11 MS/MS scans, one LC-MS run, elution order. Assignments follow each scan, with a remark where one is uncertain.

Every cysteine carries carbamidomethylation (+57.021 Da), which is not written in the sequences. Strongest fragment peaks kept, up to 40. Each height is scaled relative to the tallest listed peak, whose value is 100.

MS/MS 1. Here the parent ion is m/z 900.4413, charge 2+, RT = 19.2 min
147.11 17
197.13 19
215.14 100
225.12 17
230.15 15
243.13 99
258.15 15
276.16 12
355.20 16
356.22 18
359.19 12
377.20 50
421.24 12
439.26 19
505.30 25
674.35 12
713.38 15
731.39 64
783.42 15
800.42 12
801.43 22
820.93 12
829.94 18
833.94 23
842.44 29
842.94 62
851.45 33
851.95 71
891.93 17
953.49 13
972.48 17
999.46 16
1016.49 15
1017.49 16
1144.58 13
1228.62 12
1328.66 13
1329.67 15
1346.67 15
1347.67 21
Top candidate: ELITTKDTS[Phospho]PEKTEK
Match probability: 98%
Alternatives: none
Observed mass: 1798.868 Da
Peak identities:
147.11 → y1
276.16 → y2
377.20 → y3
505.30 → y4
731.39 → y6
243.13 → b2
356.22 → b3
258.15 → y2-H2O
359.19 → y3-H2O
713.38 → y6-H2O
800.42 → y7-H3PO4
1016.49 → y9-H3PO4
1144.58 → y10-H3PO4
1346.67 → y12-H3PO4
225.12 → b2-H2O
439.26 → b4-H2O
783.42 → b7-H2O
215.14 → a2
851.45 → parent-H3PO4 2+
891.93 → parent-NH3 2+
230.15 → internal TK
355.20 → internal PEK
1017.49 → y9-H3PO4 isotope
1347.67 → y12-H3PO4 isotope

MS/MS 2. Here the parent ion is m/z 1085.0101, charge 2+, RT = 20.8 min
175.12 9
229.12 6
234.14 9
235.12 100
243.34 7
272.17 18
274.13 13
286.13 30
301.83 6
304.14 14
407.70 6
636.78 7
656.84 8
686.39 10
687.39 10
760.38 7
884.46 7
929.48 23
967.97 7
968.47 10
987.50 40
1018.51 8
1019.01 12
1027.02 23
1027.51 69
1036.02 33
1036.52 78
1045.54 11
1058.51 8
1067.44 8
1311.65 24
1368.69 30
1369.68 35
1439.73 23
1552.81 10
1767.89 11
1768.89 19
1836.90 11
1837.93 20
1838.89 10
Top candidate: HPS[Phospho]SQLAGPGVEGGEGTQKPR
Match probability: 95%
Alternatives: none
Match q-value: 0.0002; Observed mass: 2168.006 Da
Peak identities:
175.12 → y1
272.17 → y2
686.39 → y6
929.48 → y9
1058.51 → y10
1311.65 → y13
1368.69 → y14
1439.73 → y15
1552.81 → y16
1767.89 → y18
884.46 → y18 2+
967.97 → y19 2+
235.12 → b2
1836.90 → y19-H3PO4
304.14 → b3-H3PO4
760.38 → b8-H3PO4
1036.02 → parent-H3PO4 2+
968.47 → y19 2+ isotope
1036.52 → parent-H3PO4 2+ isotope
1369.68 → y14 isotope
1768.89 → y18 isotope

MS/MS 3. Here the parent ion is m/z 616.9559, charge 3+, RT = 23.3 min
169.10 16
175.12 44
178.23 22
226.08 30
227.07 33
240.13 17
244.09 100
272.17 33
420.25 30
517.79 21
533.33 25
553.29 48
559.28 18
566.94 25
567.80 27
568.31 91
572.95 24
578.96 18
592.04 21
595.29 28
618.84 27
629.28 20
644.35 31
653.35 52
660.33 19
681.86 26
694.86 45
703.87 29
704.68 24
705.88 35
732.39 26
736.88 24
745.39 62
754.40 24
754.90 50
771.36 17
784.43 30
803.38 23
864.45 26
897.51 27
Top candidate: DQTTS[Phospho]TTHINHISSVK
Match probability: 90%
Alternatives: none
Observed mass: 1847.846 Da
Peak identities:
420.25 → y4
533.33 → y5
784.43 → y7
897.51 → y8
517.79 → y9 2+
568.31 → y10 2+
618.84 → y11 2+
803.38 → y14 2+
244.09 → b2
653.35 → y12-H3PO4 2+
703.87 → y13-H3PO4 2+
754.40 → y14-H3PO4 2+
226.08 → b2-H2O
227.07 → b2-NH3

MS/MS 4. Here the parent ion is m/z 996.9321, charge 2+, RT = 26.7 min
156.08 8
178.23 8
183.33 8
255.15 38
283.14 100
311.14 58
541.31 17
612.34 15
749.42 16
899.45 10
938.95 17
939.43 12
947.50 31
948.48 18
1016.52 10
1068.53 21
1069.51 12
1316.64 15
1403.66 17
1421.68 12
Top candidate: FYYSSGSSS[Phospho]PTHAKSAHV
Match probability: 65%
Alternatives: FYYSS[Phospho]GSSSPTHAKSAHV, probability 5%; FYYSSGSS[Phospho]SPTHAKSAHV, probability 5%; FYYSSGS[Phospho]SSPTHAKSAHV, probability 5%
Localization is not certain.
Observed mass: 1991.850 Da
Peak identities, assuming the first:
255.15 → y2
541.31 → y5
612.34 → y6
749.42 → y7
947.50 → y9
311.14 → b2
1016.52 → y10-H3PO4
1421.68 → y15-H3PO4
283.14 → a2

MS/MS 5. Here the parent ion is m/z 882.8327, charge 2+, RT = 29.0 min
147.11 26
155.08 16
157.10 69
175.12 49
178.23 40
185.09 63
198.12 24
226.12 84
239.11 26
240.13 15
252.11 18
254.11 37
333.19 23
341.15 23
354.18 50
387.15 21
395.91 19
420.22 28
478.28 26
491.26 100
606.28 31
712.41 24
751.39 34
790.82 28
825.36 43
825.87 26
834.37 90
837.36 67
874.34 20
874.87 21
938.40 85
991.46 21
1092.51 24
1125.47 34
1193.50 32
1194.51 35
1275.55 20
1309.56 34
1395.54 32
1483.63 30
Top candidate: SPSSDS[Phospho]WTCADASTGR
Match probability: 95%
Alternatives: none
Observed mass: 1763.651 Da
Peak identities:
175.12 → y1
333.19 → y3
420.22 → y4
491.26 → y5
606.28 → y6
837.36 → y8
938.40 → y9
185.09 → b2
1193.50 → y11-H3PO4
1395.54 → y13-H3PO4
254.11 → b3-H2O
341.15 → b4-H2O
157.10 → a2
387.15 → internal PSSD
1194.51 → y11-H3PO4 isotope

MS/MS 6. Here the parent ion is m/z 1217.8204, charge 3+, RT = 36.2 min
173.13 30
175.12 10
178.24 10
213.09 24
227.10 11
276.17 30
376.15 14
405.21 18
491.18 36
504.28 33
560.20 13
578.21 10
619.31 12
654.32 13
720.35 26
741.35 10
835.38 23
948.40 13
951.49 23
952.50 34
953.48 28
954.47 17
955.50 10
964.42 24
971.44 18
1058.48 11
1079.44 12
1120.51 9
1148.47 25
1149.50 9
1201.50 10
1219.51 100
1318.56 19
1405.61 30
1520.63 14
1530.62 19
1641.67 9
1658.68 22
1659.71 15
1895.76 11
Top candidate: TVSTQHSTESQDNDQPDYDSVAS[Phospho]DEDTDVETR
Match probability: 99%
Alternatives: none
Observed mass: 3650.439 Da
Peak identities:
175.12 → y1
276.17 → y2
405.21 → y3
504.28 → y4
619.31 → y5
720.35 → y6
835.38 → y7
964.42 → y8
1079.44 → y9
654.32 → b6
741.35 → b7
971.44 → b9
1058.48 → b10
1530.62 → b14
1658.68 → b15
1148.47 → y10-H3PO4
1219.51 → y11-H3PO4
1318.56 → y12-H3PO4
1405.61 → y13-H3PO4
1520.63 → y14-H3PO4
1895.76 → y17-H3PO4
948.40 → y17-H3PO4 2+
1641.67 → b15-NH3
173.13 → a2
213.09 → internal PD
376.15 → internal PDY
491.18 → internal PDYD
578.21 → internal PDYDS

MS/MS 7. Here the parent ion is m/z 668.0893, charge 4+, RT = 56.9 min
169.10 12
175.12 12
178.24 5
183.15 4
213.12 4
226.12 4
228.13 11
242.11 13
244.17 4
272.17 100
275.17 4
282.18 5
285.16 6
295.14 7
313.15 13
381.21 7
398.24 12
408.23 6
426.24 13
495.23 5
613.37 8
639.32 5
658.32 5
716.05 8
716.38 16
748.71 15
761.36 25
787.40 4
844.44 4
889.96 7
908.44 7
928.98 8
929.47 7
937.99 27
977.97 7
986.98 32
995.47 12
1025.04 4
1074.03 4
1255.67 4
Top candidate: SGPALPPEGTLARS[Phospho]PSIDSIQKDPR
Match probability: 70%
Alternatives: SGPALPPEGT[Phospho]LARSPSIDSIQKDPR, probability 10%; SGPALPPEGTLARSPSIDS[Phospho]IQKDPR, probability 5%
Localization is not certain.
Observed mass: 2668.328 Da
Peak identities, assuming the first:
175.12 → y1
272.17 → y2
1255.67 → y11
1074.03 → y19 2+
748.71 → y20 3+
242.11 → b3
313.15 → b4
426.24 → b5
1025.04 → y19-H3PO4 2+
295.14 → b4-H2O
408.23 → b5-H2O
285.16 → a4
398.24 → a5
169.10 → internal PA
226.12 → internal GPA
282.18 → internal PAL

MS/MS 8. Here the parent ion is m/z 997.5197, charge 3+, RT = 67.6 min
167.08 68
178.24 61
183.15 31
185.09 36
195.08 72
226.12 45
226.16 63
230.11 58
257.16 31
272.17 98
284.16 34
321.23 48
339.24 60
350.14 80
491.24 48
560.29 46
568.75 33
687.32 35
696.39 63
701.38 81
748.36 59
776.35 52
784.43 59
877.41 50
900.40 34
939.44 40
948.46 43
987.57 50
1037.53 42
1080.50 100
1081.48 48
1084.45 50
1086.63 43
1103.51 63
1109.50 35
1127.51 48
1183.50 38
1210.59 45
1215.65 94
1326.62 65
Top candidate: KPLPDHVSIVEPKDEILPTT[Phospho]PISEQK
Match probability: 70%
Alternatives: KPLPDHVSIVEPKDEILPT[Phospho]TPISEQK, probability 15%
Localization is not certain.
Observed mass: 2989.537 Da
Peak identities, assuming the first:
701.38 → y6
1080.50 → y9
226.16 → b2
339.24 → b3
987.57 → b9
1086.63 → b10
257.16 → y2-H2O
321.23 → b3-H2O
350.14 → internal PDH
560.29 → internal PLPDH
696.39 → internal PKDEIL

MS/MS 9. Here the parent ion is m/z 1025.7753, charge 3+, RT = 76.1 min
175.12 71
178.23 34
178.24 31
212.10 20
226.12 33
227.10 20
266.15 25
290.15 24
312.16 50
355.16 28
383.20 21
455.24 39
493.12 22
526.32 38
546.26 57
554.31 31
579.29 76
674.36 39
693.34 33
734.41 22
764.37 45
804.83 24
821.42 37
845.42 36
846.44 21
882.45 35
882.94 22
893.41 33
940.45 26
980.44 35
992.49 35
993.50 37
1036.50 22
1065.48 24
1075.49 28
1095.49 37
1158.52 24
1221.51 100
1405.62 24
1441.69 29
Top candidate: ESLAQGPDAATADELSSLGS[Phospho]DSEANGFAER
Match probability: 85%
Alternatives: none
Observed mass: 3074.304 Da
Peak identities:
175.12 → y1
579.29 → y5
290.15 → y5 2+
693.34 → y6
764.37 → y7
893.41 → y8
980.44 → y9
1095.49 → y10
940.45 → b10
1221.51 → y12-H3PO4
312.16 → b3-H2O
383.20 → b4-H2O
355.16 → internal PDAA

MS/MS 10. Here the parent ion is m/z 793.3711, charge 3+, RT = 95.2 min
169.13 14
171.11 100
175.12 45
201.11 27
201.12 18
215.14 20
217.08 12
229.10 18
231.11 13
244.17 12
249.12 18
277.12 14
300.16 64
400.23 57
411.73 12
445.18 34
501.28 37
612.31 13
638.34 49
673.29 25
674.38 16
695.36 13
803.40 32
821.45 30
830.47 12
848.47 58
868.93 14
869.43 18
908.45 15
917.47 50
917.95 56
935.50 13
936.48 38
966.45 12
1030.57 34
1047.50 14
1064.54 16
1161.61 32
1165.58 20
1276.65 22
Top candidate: GLEFPMTDLDMLS[Phospho]PIHTPQR
Match probability: 99%
Alternatives: none
Observed mass: 2377.091 Da
Peak identities:
175.12 → y1
400.23 → y3
501.28 → y4
638.34 → y5
848.47 → y7
171.11 → b2
300.16 → b3
830.47 → y7-H2O
1030.57 → y9-H3PO4
1161.61 → y10-H3PO4
1276.65 → y11-H3PO4
803.40 → y14-H3PO4 2+
868.93 → y15-H3PO4 2+
201.11 → internal PM-CO
217.08 → internal TD
229.10 → internal PM
249.12 → internal EF-CO
277.12 → internal EF
673.29 → internal PMTDLD
869.43 → y15-H3PO4 2+ isotope

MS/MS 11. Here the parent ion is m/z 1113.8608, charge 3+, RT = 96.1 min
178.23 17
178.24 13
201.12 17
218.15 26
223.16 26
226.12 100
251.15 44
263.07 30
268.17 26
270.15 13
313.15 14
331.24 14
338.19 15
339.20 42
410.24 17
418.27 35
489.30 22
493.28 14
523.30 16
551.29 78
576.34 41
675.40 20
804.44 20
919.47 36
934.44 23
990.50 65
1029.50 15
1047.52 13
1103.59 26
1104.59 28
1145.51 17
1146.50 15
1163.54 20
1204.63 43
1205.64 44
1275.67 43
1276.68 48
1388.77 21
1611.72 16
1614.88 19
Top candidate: HLSNVSS[Phospho]TGSIDM[Oxidation]VDSPQLATLADEVSASLAK
Match probability: 30%
Alternatives: HLSNVS[Phospho]STGSIDM[Oxidation]VDSPQLATLADEVSASLAK, probability 25%; HLSNVSST[Phospho]GSIDM[Oxidation]VDSPQLATLADEVSASLAK, probability 15%; HLSNVSSTGSIDM[Oxidation]VDS[Phospho]PQLATLADEVSASLAK, probability 15%
Localization is not certain.
Observed mass: 3338.561 Da
Peak identities, assuming the first:
218.15 → y2
331.24 → y3
418.27 → y4
489.30 → y5
576.34 → y6
675.40 → y7
804.44 → y8
919.47 → y9
990.50 → y10
1103.59 → y11
1204.63 → y12
1275.67 → y13
1388.77 → y14
251.15 → b2
338.19 → b3
551.29 → b5
201.12 → y2-NH3
1145.51 → b11-H2O
1146.50 → b11-NH3
223.16 → a2
523.30 → a5
226.12 → internal PQ
263.07 → internal DM[Oxidation]
313.15 → internal SPQ
339.20 → internal PQL
410.24 → internal PQLA
1205.64 → y12 isotope
1276.68 → y13 isotope

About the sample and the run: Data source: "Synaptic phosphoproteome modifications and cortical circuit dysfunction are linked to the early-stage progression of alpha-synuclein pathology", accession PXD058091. Material from Mus musculus was analysed. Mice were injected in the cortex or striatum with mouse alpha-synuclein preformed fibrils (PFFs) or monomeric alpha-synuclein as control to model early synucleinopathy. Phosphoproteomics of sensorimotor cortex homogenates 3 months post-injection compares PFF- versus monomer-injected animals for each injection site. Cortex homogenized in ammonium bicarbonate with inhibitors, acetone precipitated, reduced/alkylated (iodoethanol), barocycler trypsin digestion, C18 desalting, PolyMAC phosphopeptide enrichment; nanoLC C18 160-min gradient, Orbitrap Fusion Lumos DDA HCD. Experimental condition: strain: C57; material: sensorimotor cortex homogenate; treatment: monomeric alpha-synuclein (control); time: 3 months post-injection; extract: phosphopeptide enrichment (PolyMAC). Digestion enzyme: trypsin. Mass spectrometer: Orbitrap Fusion Lumos. Fragmentation method: HCD.